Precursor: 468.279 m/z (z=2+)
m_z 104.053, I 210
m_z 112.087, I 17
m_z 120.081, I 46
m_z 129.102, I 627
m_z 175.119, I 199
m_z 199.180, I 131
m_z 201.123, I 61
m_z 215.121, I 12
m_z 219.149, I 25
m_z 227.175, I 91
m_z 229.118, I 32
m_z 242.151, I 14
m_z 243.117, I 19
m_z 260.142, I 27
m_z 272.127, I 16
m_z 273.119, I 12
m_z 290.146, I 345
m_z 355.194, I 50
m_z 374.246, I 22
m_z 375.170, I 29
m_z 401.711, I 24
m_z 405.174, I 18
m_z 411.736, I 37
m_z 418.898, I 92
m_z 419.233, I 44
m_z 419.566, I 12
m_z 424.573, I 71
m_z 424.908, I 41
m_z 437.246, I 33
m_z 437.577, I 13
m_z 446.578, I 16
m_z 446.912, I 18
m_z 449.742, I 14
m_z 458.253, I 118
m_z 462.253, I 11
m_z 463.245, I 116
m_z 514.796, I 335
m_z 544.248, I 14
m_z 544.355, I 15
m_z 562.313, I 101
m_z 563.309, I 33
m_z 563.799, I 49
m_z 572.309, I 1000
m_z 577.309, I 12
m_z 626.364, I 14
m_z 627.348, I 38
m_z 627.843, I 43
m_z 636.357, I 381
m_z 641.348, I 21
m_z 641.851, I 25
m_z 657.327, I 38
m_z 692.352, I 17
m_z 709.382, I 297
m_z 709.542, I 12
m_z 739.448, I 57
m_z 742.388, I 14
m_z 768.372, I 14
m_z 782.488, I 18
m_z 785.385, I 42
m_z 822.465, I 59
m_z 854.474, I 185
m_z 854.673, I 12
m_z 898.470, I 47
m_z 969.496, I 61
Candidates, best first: {"ILFVGCKR": 0.99}
Mods: none | Elemental formula: C43H74N12O9S | Calculated mass: 934.5422 Da | Intensity explained: 21% | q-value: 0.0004 | Source protein: Small ribosomal subunit protein uS2 (rpsB, B2UPX6) | Taxon: Akkermansia muciniphila
Fragment assignments: 112.087 -> imm R-NH3 | 120.081 -> imm F | 175.119 -> y1 | 199.180 -> a2 | 227.175 -> b2 | 355.194 -> y6++ | 374.246 -> b3 | 411.736 -> y7++ | 463.245 -> y4 | 562.313 -> y5 | 692.352 -> y6-NH3 | 709.382 -> y6 | 822.465 -> y7

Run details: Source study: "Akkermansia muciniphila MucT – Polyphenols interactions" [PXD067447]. The sample was prepared from Akkermansia muciniphila ATCC BAA-835. Proteolysis: trypsin. The measurements used Orbitrap Exploris 480 as the mass spectrometer and HCD for fragmentation.